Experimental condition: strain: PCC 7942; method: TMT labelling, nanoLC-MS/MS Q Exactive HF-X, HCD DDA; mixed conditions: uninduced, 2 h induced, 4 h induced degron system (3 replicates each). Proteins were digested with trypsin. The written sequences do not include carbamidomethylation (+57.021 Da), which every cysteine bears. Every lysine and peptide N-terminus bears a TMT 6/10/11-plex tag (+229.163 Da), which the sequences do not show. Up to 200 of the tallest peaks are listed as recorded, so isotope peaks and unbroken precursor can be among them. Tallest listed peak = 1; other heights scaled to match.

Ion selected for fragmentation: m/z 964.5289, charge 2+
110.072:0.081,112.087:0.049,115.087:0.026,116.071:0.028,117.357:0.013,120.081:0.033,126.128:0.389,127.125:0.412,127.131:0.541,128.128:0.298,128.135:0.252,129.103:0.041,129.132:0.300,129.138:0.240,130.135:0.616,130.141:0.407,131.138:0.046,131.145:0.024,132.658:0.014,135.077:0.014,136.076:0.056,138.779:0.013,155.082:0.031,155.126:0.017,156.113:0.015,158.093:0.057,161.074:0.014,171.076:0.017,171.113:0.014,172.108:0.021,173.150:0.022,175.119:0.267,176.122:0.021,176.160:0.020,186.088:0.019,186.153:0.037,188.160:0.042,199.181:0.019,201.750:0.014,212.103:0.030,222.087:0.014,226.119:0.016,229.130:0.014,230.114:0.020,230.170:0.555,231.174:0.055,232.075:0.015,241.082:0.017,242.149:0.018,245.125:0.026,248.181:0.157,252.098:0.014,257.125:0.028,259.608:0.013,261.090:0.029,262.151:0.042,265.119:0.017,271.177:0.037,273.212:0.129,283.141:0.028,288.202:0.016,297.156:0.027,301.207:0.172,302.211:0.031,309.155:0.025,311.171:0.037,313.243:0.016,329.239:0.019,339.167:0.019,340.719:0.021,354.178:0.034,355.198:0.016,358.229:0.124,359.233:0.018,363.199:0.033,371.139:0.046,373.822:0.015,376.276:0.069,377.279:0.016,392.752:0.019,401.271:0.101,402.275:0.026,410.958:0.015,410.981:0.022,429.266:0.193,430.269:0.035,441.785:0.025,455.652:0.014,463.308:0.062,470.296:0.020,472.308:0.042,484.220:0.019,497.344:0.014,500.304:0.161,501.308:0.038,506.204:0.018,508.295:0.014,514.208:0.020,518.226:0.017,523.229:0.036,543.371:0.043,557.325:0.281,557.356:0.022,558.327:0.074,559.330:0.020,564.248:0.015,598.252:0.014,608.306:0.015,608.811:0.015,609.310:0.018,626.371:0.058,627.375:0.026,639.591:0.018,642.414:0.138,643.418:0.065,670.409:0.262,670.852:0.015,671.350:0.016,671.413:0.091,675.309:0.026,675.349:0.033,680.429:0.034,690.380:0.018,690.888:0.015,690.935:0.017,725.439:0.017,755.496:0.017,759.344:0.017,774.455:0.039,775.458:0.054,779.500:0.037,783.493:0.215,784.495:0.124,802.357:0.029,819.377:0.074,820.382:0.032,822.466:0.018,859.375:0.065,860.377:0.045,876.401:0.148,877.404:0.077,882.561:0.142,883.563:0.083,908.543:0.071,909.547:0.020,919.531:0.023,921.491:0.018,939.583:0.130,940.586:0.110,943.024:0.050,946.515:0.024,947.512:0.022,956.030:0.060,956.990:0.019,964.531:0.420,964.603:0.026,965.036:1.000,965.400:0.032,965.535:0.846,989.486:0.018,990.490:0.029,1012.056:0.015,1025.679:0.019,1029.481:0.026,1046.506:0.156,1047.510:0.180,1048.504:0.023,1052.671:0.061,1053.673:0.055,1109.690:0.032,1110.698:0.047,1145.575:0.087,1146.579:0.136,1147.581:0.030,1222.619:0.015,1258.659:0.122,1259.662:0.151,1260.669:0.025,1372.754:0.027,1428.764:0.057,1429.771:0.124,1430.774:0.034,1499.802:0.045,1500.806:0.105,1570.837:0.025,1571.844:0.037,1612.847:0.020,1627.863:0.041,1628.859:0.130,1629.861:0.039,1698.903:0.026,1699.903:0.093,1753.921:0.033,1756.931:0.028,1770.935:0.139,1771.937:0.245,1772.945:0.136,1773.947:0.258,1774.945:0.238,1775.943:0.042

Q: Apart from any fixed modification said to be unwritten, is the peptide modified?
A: The answer is no.

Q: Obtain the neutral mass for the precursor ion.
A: Mass (neutral) 1927.043 Da, computed as (m/z − 1.00728) × 2.

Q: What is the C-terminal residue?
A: Arginine [R].

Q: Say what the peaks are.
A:
175.119  y1
262.151  y2
363.199  y3
523.229  y4
819.377  y8
876.401  y9
989.486  y10
1046.506  y11
1145.575  y12
1258.659  y13
1428.764  y15
1499.802  y16
1570.837  y17
1627.863  y18
301.207  b1
358.229  b2
429.266  b3
500.304  b4
557.325  b5
670.409  b6
783.493  b7
882.561  b8
939.583  b9
1052.671  b10
1109.690  b11
158.093  y1-NH3
245.125  y2-NH3
506.204  y4-NH3
802.357  y8-NH3
859.375  y9-NH3
1029.481  y11-NH3
273.212  a1
401.271  a3
472.308  a4
642.414  a6
755.496  a7
964.531  precursor++
155.082  GP internal
171.113  GI internal
212.103  GPG internal
226.119  PGA internal
232.075  AC internal
242.149  AGI internal
257.125  GAAG internal
283.141  GPGA internal
297.156  PGAA internal
112.087  immonium R-NH3
230.170  intact tag
126.128  tag reporter
127.125  tag reporter
127.131  tag reporter
128.128  tag reporter
128.135  tag reporter
129.132  tag reporter
129.138  tag reporter
130.135  tag reporter
130.141  tag reporter
131.138  tag reporter
131.145  tag reporter
176.122  y1 13C
231.174  intact tag 13C
302.211  b1 13C
359.233  b2 13C
402.275  a3 13C
430.269  b3 13C
501.308  b4 13C
558.327  b5 13C
559.330  b5 13C2
643.418  a6 13C
671.413  b6 13C
784.495  b7 13C
820.382  y8 13C
860.377  y9-NH3 13C
877.404  y9 13C
883.563  b8 13C
940.586  b9 13C
1047.510  y11 13C
1048.504  y11 13C2
1053.673  b10 13C
1259.662  y13 13C
1260.669  y13 13C2
1571.844  y17 13C

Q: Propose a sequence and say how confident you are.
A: AGAAGILVGIGPGAACTSR (prob. 99%)

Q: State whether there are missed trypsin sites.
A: Missed cleavages: none.